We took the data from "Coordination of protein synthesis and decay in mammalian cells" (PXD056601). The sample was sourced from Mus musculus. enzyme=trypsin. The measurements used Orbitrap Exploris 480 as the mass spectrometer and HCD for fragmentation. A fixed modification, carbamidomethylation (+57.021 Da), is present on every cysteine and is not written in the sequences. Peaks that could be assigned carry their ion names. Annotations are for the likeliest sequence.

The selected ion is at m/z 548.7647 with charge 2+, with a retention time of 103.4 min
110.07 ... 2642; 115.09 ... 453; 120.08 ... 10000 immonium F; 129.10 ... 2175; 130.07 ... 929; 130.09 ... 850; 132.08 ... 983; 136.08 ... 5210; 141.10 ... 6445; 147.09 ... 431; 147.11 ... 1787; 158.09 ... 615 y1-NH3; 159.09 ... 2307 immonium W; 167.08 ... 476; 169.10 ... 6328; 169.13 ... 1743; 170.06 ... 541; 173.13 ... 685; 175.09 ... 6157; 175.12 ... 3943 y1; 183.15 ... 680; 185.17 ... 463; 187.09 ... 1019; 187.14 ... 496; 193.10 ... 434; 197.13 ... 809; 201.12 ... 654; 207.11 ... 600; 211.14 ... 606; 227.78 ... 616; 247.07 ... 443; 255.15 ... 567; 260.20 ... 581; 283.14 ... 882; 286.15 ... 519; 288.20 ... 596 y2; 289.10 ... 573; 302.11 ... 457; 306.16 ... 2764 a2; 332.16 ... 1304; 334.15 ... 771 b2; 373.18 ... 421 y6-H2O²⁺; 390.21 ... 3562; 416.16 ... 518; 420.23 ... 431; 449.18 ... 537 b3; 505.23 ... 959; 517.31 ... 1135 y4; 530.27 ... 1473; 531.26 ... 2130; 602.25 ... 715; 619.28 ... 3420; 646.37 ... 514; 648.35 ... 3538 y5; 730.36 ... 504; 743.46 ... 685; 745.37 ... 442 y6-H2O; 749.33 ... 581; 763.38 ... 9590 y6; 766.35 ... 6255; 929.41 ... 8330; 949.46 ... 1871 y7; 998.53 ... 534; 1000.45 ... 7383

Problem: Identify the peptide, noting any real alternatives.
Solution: FWDMTQLR, 99%

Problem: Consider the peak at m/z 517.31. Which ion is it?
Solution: The peak at m/z 517.31 belongs to y4, i.e. the last 4 residues (TQLR), charge 1+.

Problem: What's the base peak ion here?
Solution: The peak at m/z 120.08 is the ion immonium F, which here means the immonium ion of phenylalanine.

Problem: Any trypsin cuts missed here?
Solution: None were missed.